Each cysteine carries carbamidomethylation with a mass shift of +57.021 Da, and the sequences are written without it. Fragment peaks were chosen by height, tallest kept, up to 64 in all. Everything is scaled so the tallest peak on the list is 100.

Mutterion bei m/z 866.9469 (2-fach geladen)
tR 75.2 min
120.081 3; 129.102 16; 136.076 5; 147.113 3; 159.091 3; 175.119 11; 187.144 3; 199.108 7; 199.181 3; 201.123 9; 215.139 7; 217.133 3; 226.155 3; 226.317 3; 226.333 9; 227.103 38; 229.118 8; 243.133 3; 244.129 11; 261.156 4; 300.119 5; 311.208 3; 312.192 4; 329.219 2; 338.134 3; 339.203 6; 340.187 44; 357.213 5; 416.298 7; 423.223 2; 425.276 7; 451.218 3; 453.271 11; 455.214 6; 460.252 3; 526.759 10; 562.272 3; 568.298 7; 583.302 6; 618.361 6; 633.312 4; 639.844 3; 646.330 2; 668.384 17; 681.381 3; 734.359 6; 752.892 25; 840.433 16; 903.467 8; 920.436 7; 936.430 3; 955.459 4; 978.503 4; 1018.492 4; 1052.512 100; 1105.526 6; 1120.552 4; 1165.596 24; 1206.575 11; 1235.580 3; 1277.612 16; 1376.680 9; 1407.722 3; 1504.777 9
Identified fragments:
m/z 1277.612: y12
m/z 175.119: y1
m/z 244.129: b3
m/z 1206.575: y11
m/z 1376.680: y13
m/z 903.467: y8
m/z 1105.526: y10
m/z 339.203: b4-H2O
m/z 357.213: b4
m/z 1018.492: y9
m/z 159.091: Imm-W
m/z 460.252: y4
m/z 646.330: y5
m/z 329.219: a4
What it could be: {"AATIVATSDGSLWGLDR": 0.99}
Modifications: none; Formula: C75H121N21O26; Calculated mass: 1731.8792 Da; Intensity explained: 17%; Cleavages seen: 10 of 16; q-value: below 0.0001; Species: Rattus norvegicus
Likely co-fragmented peptide: LEPSDLSEDSEYDSLWTAHSYR, charge 3, m/z 867.38; its peaks: b2 243.133, b3 340.187, y4 562.272, y5 633.312, y6 734.359, y7 920.436, y9 1120.552, y10 1235.580

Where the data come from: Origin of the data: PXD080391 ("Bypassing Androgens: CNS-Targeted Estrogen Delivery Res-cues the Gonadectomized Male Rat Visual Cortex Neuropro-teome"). Sample species: Rattus norvegicus. Conditions of this sample: strain: Brown Norway; material: visual cortex. Digestion was done with trypsin. MS used: Orbitrap Exploris 480.